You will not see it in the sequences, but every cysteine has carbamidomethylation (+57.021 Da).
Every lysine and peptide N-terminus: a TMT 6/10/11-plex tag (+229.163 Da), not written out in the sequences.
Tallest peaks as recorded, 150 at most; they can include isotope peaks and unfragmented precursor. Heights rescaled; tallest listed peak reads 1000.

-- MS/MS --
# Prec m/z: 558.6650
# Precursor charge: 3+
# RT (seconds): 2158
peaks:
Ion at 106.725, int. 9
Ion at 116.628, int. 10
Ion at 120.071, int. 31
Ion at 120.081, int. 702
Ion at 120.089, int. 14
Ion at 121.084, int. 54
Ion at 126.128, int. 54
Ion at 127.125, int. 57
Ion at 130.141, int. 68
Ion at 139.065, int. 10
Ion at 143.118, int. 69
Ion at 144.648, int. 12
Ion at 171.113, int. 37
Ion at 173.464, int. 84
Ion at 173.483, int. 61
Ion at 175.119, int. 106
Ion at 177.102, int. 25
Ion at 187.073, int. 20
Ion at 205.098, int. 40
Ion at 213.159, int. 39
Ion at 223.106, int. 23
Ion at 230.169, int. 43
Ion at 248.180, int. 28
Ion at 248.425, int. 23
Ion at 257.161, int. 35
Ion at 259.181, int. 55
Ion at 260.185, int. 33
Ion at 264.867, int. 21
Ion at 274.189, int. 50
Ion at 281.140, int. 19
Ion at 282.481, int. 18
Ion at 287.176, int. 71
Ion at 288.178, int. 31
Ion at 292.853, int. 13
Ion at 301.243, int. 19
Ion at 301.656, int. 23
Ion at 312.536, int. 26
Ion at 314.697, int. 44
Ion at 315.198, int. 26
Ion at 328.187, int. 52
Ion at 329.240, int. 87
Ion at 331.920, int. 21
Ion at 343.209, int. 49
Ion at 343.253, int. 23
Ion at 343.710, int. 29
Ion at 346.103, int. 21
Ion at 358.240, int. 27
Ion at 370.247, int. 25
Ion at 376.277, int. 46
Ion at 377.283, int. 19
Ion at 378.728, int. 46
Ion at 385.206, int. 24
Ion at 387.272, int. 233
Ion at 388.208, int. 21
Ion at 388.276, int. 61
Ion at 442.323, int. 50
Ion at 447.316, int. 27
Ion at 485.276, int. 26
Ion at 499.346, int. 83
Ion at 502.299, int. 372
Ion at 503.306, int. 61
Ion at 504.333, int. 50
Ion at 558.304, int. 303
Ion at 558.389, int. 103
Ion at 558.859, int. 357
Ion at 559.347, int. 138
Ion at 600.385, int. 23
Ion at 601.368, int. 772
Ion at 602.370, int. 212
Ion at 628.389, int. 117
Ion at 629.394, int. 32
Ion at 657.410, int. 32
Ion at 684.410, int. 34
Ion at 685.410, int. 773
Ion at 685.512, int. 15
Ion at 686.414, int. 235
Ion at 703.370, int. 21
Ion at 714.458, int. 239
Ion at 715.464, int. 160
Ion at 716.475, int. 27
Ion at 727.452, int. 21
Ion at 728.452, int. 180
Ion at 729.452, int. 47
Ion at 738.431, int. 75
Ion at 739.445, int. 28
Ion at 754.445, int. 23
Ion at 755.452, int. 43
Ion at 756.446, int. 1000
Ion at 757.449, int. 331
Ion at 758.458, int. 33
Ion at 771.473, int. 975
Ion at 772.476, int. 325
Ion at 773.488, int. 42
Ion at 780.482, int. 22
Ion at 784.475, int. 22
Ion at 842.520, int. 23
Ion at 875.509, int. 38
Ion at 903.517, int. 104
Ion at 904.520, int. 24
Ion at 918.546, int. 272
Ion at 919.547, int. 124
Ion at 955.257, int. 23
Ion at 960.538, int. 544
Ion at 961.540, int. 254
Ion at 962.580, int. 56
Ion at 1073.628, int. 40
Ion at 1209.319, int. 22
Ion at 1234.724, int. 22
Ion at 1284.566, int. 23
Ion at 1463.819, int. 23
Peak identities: 175.119 (y1 +R), 274.189 (y2 +V), 387.272 (y3 +L), 502.299 (y4 +D), 601.368 (y5 +V), 714.458 (y6 +I), 771.473 (y7 +G), 918.546 (y8 +F), 329.240 (b1 +V), 442.323 (b2 +L), 499.346 (b3 +G), 628.389 (b4 +E), 685.410 (b5 +G), 756.446 (b6 +A), 903.517 (b7 +F), 960.538 (b8 +G), 1073.628 (b9 +I), 257.161 (y2-NH3), 370.247 (y3-NH3), 485.276 (y4-NH3), 754.445 (y7-NH3), 738.431 (b6-H2O), 301.243 (a1), 728.452 (a6), 143.118 (LG-CO internal), 171.113 (LG internal), 177.102 (FG-CO internal), 187.073 (GE internal), 205.098 (FG internal), 213.159 (IV internal), 328.187 (IVD internal), 120.081 (imm. F), 230.169 (intact tag), 126.128 (tag reporter), 127.125 (tag reporter), 130.141 (tag reporter), 121.084 (imm. F iso1), 388.276 (y3 iso1), 503.306 (y4 iso1), 602.370 (y5 iso1), 629.394 (b4 iso1), 686.414 (b5 iso1), 715.464 (y6 iso1), 729.452 (a6 iso1), 757.449 (b6 iso1), 758.458 (b6 iso2), 772.476 (y7 iso1), 904.520 (b7 iso1), 919.547 (y8 iso1), 961.540 (b8 iso1)
Call: VLGEGAFGIVDLVR [99%]
Molecular formula: C74[13C]4H129N18[15N]O21 | Calculated mass: 1672.9715 Da | Mass error: +1.0 ppm | Intensity explained: 79% | Precursor neutral mass: 1672.973 Da

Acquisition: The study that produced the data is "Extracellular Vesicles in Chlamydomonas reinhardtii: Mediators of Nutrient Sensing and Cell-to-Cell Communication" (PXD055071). The origin of the sample is Chlamydomonas reinhardtii. The study examines extracellular vesicles released by the green microalga Chlamydomonas reinhardtii at different growth stages and under nitrogen depletion. EV proteomes were compared across logarithmic growth, nitrogen depletion and plateau (stationary) stage cultures, each in triplicate. Recorded for this sample: material: extracellular vesicles from culture medium. The proteins were cleaved with trypsin. Instrument = Orbitrap Fusion; fragmentation = HCD.